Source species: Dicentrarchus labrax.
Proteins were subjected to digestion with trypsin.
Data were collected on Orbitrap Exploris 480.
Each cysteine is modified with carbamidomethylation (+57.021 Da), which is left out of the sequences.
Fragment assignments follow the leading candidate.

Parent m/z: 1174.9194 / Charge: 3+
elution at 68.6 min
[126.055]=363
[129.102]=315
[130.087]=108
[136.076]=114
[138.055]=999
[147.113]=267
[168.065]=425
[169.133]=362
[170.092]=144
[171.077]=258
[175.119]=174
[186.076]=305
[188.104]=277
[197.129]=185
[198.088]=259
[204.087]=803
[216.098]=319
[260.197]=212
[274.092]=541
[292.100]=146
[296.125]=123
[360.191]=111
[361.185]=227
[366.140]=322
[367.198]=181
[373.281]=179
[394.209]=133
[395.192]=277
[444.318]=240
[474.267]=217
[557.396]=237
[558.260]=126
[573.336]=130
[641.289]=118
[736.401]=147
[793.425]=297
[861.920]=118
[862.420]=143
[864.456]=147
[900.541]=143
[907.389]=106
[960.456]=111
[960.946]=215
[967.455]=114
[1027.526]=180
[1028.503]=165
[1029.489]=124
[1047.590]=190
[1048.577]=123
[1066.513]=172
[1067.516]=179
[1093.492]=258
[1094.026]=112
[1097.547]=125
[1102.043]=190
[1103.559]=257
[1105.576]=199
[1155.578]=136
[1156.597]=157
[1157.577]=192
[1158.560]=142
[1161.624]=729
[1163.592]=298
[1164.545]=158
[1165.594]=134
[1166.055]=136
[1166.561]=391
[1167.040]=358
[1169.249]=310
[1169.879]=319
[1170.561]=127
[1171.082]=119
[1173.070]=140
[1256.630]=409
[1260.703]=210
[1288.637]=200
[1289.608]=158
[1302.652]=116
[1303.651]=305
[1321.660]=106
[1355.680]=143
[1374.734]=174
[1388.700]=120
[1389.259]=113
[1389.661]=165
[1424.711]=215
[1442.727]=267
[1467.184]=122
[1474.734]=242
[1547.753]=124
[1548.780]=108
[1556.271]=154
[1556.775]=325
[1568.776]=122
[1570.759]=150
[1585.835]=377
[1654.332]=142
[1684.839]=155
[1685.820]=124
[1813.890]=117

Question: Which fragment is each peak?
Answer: 147.113 [y1] | 260.197 [y2] | 373.281 [y3] | 444.318 [y4] | 557.396 [y5] | 1047.590 [y9] | 1161.624 [y10] | 1260.703 [y11] | 1374.734 [y12] | 1585.835 [y14] | 793.425 [y14^2+] | 1102.043 [y19^2+] | 1170.561 [y20^2+] | 1288.637 [y22^2+] | 1388.700 [y24^2+] | 1474.734 [y26^2+] | 1556.271 [y27^2+] | 1654.332 [y29^2+] | 216.098 [b2] | 129.102 [y1-H2O] | 130.087 [y1-NH3] | 1547.753 [y27-NH3^2+] | 198.088 [b2-H2O] | 296.125 [b3-NH3] | 394.209 [b4-H2O] | 395.192 [b4-NH3] | 558.260 [b5-NH3] | 1067.516 [b10-NH3] | 1165.594 [b11-H2O] | 1302.652 [b12-H2O] | 1303.651 [b12-NH3] | 960.456 [b17-H2O^2+] | 960.946 [b17-NH3^2+] | 188.104 [a2] | 1169.249 [p-NH3^3+] | 360.191 [internal-PVY] | 361.185 [internal-VNF] | 136.076 [imm(Y)] | 1556.775 [y27^2+ M+1]

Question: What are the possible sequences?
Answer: QSPVYTASIHVHPEYNNPNNVNFNNDIALIK
Assignment confidence: 0.99

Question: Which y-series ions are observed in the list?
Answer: y1, y2, y3, y4, y5, y9, y10, y11, y12, y14, y19, y20, y22, y24, y26, y27 and y29.

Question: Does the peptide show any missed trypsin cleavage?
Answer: It has none.

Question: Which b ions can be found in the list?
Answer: b2.